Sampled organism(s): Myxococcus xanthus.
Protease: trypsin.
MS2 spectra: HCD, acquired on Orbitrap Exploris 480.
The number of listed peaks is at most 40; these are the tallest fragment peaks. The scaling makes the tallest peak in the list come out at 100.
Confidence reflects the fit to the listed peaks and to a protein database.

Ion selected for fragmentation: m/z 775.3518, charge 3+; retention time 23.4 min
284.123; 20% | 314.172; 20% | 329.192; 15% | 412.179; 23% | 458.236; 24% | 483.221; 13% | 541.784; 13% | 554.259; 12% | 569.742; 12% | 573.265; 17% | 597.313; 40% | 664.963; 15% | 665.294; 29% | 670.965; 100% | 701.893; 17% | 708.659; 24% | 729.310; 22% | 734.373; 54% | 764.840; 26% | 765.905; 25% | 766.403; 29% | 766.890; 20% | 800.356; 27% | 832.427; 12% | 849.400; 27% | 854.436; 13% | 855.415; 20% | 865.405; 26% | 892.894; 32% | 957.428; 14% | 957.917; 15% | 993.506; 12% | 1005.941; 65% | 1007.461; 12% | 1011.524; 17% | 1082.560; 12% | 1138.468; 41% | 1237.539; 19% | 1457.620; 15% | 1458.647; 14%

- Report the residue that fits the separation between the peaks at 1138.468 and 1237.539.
  Taking the difference yields 99.071, in agreement with valine (V), residue mass 99.068.

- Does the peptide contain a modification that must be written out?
  Yes, modified as follows: carbamidomethylation on C13 and deamidation on N15.

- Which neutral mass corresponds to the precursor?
  Result 2323.034 Da; calc: (m/z − 1.00728) × 3.

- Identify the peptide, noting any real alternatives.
  AELPEGQAAGYVC(+57.02)EN(+0.98)HGAFFR 99%

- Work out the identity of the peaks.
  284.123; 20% int PEG | 314.172; 20% b3 | 329.192; 15% none | 412.179; 23% int PEGQ | 458.236; 24% none | 483.221; 13% int PEGQA | 541.784; 13% none | 554.259; 12% int PEGQAA | 569.742; 12% y9++ | 573.265; 17% none | 597.313; 40% y5 | 664.963; 15% none | 665.294; 29% none | 670.965; 100% y18+++ | 701.893; 17% none | 708.659; 24% y19+++ | 729.310; 22% y12++ | 734.373; 54% y6 | 764.840; 26% y13++ | 765.905; 25% none | 766.403; 29% none | 766.890; 20% none | 800.356; 27% y14++ | 832.427; 12% none | 849.400; 27% y7 | 854.436; 13% none | 855.415; 20% none | 865.405; 26% none | 892.894; 32% b17++ | 957.428; 14% y17++ | 957.917; 15% none | 993.506; 12% none | 1005.941; 65% y18++ | 1007.461; 12% none | 1011.524; 17% none | 1082.560; 12% none | 1138.468; 41% y9 | 1237.539; 19% y10 | 1457.620; 15% y12 | 1458.647; 14% b14-NH3